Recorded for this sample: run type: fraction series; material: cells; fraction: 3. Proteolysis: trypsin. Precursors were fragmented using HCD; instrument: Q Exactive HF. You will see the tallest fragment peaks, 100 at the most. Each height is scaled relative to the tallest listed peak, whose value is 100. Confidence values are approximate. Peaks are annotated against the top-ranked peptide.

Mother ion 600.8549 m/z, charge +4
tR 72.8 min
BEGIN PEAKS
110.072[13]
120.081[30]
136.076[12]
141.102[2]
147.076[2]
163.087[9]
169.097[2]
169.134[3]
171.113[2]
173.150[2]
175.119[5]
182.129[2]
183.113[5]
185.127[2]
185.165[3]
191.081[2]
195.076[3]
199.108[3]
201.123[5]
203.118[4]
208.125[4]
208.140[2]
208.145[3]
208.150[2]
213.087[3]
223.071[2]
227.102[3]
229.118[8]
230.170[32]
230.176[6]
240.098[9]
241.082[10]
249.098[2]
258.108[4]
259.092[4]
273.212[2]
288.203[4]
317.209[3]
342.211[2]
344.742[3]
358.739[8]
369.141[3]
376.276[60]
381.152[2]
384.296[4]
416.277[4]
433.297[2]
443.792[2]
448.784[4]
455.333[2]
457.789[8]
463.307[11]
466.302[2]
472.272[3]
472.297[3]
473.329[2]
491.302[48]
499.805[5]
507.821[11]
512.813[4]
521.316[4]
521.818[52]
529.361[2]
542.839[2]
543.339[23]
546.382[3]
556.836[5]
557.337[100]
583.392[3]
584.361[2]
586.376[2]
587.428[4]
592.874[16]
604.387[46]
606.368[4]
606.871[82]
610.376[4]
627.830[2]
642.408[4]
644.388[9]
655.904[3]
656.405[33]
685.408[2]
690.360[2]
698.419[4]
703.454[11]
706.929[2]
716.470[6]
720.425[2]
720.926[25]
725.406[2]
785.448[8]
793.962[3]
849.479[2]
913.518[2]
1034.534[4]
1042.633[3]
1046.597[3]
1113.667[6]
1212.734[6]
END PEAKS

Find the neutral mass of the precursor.
First m/z − 1.00728, then × 4: 2399.390 Da.

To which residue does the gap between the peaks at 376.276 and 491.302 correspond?
The observed gap, 115.026, agrees with the residue mass of aspartate (D), 115.027.

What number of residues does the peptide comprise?
15 residues long.

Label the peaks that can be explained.
376.276: y1+ +K(+229.16); 491.302: y2+ +D; 604.387: y3+ +L; 703.454: y4+ +V; 587.428: b1+ +(+229.16)-K(+229.16); 716.470: b2+ +E; 358.739: b2++; 457.789: b4++ +PT; 1042.633: b5+ +Q; 521.818: b5++; 1113.667: b6+ +A; 557.337: b6++; 1212.734: b7+ +V; 606.871: b7++; 656.405: b8++ +V; 720.926: b9++ +E; 785.448: b10++ +E; 849.479: b11++ +Q; 586.376: y3-H2O+; 472.272: y6-NH3++; 448.784: b4-H2O++; 512.813: b5-H2O++; 171.113: int. AV; 199.108: int. PT; 201.123: int. VE-CO; 227.102: int. EP; 229.118: int. VE; 240.098: int. EQ-H2O; 241.082: int. EE-H2O; 258.108: int. EQ; 259.092: int. EE; 230.170: intact tag

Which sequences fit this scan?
{"(+229.16)-K(+229.16)EPTQAVVEEQVLDK(+229.16)": "confident"}